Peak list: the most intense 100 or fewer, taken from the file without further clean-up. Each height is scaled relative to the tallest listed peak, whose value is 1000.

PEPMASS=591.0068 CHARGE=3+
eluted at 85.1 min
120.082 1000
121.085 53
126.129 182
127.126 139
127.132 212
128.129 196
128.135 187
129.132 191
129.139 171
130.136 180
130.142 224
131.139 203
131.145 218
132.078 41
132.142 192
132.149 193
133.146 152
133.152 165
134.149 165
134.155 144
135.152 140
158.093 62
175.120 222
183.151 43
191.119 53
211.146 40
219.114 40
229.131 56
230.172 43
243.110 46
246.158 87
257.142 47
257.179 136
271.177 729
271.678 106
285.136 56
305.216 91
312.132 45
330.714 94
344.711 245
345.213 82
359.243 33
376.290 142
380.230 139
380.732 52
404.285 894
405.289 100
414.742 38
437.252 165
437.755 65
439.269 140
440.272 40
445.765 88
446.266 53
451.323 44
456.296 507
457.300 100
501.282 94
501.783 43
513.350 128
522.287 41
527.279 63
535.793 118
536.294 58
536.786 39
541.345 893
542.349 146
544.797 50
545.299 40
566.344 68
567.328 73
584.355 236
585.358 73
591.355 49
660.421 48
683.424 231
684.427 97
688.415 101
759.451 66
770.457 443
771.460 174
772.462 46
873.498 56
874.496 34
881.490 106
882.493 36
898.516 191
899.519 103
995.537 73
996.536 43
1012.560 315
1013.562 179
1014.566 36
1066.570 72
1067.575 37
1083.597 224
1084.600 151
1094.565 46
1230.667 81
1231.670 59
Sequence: (+304.21)-VHFANQSVQPLAR
Conf.: secure
Elemental formula: C73[13C]7H128N22[15N]2O21 | Explained intensity: 94% | Backbone bonds with an ion: 12 of 12 | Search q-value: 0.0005 | Residues whose order the peaks leave open: none
Peak labels: 120.082 [imm(F)]; 121.085 [imm(F) isotope]; 126.129 [tag reporter]; 127.126 [tag reporter]; 127.132 [tag reporter]; 128.129 [tag reporter]; 128.135 [tag reporter]; 129.132 [tag reporter]; 129.139 [tag reporter]; 130.136 [tag reporter]; 130.142 [tag reporter]; 131.139 [tag reporter]; 131.145 [tag reporter]; 132.142 [tag reporter]; 132.149 [tag reporter]; 133.146 [tag reporter]; 133.152 [tag reporter]; 134.149 [tag reporter]; 134.155 [tag reporter]; 135.152 [tag reporter]; 158.093 [y1-NH3]; 175.120 [y1]; 183.151 [internal-PL-CO]; 191.119 [internal-FA-CO]; 211.146 [internal-PL]; 219.114 [internal-FA]; 229.131 [y2-NH3]; 243.110 [internal-NQ]; 246.158 [y2]; 257.142 [internal-HF-CO]; 271.177 [b2 2+]; 271.678 [b2 2+ isotope]; 285.136 [internal-HF]; 305.216 [intact tag]; 344.711 [b3 2+]; 345.213 [b3 2+ isotope]; 359.243 [y3]; 376.290 [a1]; 380.230 [b4 2+]; 380.732 [b4 2+ isotope]; 404.285 [b1]; 405.289 [b1 isotope]; 437.252 [b5 2+]; 437.755 [b5 2+ isotope]; 439.269 [y4-NH3]; 440.272 [y4-NH3 isotope]; 456.296 [y4]; 457.300 [y4 isotope]; 501.282 [b6 2+]; 501.783 [b6 2+ isotope]; 513.350 [a2]; 535.793 [b7-H2O 2+]; 536.294 [b7-H2O 2+ isotope]; 541.345 [b2]; 542.349 [b2 isotope]; 544.797 [b7 2+]; 545.299 [b7 2+ isotope]; 567.328 [y5-NH3]; 584.355 [y5]; 585.358 [y5 isotope]; 660.421 [a3]; 683.424 [y6]; 684.427 [y6 isotope]; 688.415 [b3]; 759.451 [b4]; 770.457 [y7]; 771.460 [y7 isotope]; 772.462 [y7 2nd isotope]; 873.498 [b5]; 874.496 [b5 isotope]; 881.490 [y8-NH3]; 882.493 [y8-NH3 isotope]; 898.516 [y8]; 899.519 [y8 isotope]; 995.537 [y9-NH3]; 996.536 [y9-NH3 isotope]; 1012.560 [y9]; 1013.562 [y9 isotope]; 1014.566 [y9 2nd isotope]; 1066.570 [y10-NH3]; 1067.575 [y10-NH3 isotope]; 1083.597 [y10]; 1084.600 [y10 isotope]; 1230.667 [y11]; 1231.670 [y11 isotope]

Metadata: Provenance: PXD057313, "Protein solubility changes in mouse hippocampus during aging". The analysed material came from Mus musculus. Recorded for this sample: run type: fraction series; material: hippocampus; fraction: 6. Proteolytic enzyme: trypsin. Precursors were fragmented using HCD; instrument: Orbitrap Exploris 480.